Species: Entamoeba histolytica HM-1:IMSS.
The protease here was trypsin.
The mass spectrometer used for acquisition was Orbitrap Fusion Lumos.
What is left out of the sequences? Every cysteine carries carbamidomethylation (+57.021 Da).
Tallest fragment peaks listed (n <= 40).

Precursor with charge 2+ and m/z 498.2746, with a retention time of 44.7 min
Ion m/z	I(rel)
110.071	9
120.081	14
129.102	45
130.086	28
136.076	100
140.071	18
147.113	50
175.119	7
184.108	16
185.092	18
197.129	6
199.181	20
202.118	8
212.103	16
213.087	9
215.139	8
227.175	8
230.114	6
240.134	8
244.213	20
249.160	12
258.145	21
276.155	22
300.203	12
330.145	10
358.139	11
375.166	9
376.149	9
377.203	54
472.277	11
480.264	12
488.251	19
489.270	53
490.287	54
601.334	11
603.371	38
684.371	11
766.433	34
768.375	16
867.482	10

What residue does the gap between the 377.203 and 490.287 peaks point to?
Peak-to-peak difference 113.084; matches leucine or isoleucine (L/I), residue mass 113.084.

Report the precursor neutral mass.
It comes to 994.535 Da, via (m/z − 1.00728) × 2.

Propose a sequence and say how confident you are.
QTYLLTEK (99%)

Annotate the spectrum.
{"129.102": "y1-18", "130.086": "y1-17", "136.076": "imm(Y)", "147.113": "y1", "197.129": "int. LT-18", "199.181": "int. LL-28", "202.118": "a2", "212.103": "b2-18", "213.087": "b2-17", "215.139": "int. LT", "227.175": "int. LL", "230.114": "b2", "258.145": "y2-18", "276.155": "y2", "375.166": "b3-18", "376.149": "b3-17", "377.203": "y3", "472.277": "y4-18", "488.251": "b4-18", "489.270": "precursor-18^2", "490.287": "y4", "601.334": "b5-18", "603.371": "y5", "766.433": "y6", "867.482": "y7"}

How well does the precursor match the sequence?
The calculated m/z comes out at 498.2740, for an error of +1.1 ppm.

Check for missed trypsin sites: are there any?
Missed cleavages: none.

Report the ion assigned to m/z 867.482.
The annotation at m/z 867.482 is y7, which stands for the last 7 residues (TYLLTEK), charge 1+.